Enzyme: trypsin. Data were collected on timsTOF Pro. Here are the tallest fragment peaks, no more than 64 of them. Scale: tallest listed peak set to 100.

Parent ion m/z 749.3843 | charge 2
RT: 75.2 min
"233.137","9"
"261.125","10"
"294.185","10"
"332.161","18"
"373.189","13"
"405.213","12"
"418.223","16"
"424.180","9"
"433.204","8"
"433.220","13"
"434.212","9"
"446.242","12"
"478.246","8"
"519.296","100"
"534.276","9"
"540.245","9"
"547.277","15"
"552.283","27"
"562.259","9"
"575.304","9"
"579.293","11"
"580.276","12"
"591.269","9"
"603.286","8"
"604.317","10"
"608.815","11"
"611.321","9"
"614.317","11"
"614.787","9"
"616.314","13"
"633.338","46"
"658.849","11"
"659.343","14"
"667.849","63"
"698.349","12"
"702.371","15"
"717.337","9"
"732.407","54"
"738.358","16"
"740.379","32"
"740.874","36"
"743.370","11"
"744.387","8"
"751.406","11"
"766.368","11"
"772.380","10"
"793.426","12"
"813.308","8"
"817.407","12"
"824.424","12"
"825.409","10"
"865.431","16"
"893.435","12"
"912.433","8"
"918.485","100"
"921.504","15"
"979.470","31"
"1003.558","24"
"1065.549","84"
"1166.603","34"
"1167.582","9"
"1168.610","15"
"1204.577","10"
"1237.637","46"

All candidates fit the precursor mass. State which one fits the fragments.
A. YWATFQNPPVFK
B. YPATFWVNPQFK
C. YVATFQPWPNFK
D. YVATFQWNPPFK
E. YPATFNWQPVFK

(B)
Looking at matched b and y ions, we get 3 for A, 17 for B, 3 for C, 3 for D and 11 for E.

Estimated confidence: very strong
Assignments: b2 at 261.125, y2 at 294.185, b3 at 332.161, internal PQF at 373.189, y3-NH3 at 405.213, b4 at 433.204, y4 at 519.296, internal TFWV at 534.276, a5 at 552.283, b5-H2O at 562.259, b5 at 580.276, y5-NH3 at 616.314, y5 at 633.338, y11-H2O++ at 658.849, y11-NH3++ at 659.343, y11++ at 667.849, y6 at 732.407, a6 at 738.358, p-H2O++ at 740.379, p-NH3++ at 740.874, b6 at 766.368, b7 at 865.431, y7 at 918.485, b8 at 979.470, y8 at 1065.549, y9 at 1166.603, b10 at 1204.577, y10 at 1237.637